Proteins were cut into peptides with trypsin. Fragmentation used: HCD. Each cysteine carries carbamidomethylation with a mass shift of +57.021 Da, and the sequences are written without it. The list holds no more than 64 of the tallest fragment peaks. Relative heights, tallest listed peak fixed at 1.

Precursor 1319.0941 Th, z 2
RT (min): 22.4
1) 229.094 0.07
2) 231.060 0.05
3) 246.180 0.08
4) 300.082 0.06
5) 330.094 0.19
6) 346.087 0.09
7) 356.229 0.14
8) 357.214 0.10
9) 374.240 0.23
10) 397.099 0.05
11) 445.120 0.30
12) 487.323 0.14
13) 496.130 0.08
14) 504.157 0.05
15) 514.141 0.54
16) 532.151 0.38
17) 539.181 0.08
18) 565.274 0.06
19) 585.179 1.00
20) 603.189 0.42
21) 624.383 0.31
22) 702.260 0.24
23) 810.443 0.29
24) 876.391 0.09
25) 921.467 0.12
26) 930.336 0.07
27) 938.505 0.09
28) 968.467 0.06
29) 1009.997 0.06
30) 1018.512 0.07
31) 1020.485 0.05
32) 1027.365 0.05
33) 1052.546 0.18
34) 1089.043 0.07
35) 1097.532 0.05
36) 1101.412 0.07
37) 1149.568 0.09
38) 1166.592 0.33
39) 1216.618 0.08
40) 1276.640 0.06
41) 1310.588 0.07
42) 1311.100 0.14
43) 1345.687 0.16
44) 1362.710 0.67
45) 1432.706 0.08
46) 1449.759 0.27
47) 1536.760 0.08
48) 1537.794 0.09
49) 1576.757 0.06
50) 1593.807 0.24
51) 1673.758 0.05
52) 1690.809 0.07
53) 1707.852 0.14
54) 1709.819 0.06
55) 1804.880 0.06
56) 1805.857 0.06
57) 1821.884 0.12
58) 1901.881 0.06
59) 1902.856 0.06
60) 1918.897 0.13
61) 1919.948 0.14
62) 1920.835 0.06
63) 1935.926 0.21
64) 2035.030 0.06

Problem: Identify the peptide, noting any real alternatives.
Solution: [+42.0106]-GDDDSAVNNNGSSPVNNQGEHIQVK
Confidence in the match: 0.99

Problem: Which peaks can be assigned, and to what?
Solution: y2+ 246.180 | y3+ 374.240 | y4+ 487.323 | y5+ 624.383 | y7+ 810.443 | y8+ 938.505 | y9+ 1052.546 | y10+ 1166.592 | y12+ 1362.710 | y13+ 1449.759 | y14+ 1536.760 | y15+ 1593.807 | y16+ 1707.852 | y17+ 1821.884 | y18+ 1935.926 | y18++ 968.467 | b3+ 330.094 | b4+ 445.120 | b5+ 532.151 | b6+ 603.189 | b7+ 702.260 | b9+ 930.336 | b11+ 1101.412 | y3-H2O+ 356.229 | y3-NH3+ 357.214 | y8-NH3+ 921.467 | y10-NH3+ 1149.568 | y12-NH3+ 1345.687 | y13-NH3+ 1432.706 | y15-NH3+ 1576.757 | y16-NH3+ 1690.809 | y18-NH3+ 1918.897 | b5-H2O+ 514.141 | b6-H2O+ 585.179 | b10-NH3+ 1027.365 | a5+ 504.157 | prec-NH3++ 1310.588 | internal-NN 229.094 | internal-DD 231.060 | internal-DDD 346.087 | prec-NH3++ 13C 1311.100

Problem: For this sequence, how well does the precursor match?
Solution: The error is +1.4 ppm relative to the theoretical m/z of 1319.0922.

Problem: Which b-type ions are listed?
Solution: b3, b4, b5, b6, b7, b9 and b11.

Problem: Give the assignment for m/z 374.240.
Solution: That peak, m/z 374.240, is y3+: the last 3 residues (QVK), charge 1+.

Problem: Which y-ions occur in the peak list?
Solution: y2, y3, y4, y5, y7, y8, y9, y10, y12, y13, y14, y15, y16, y17 and y18.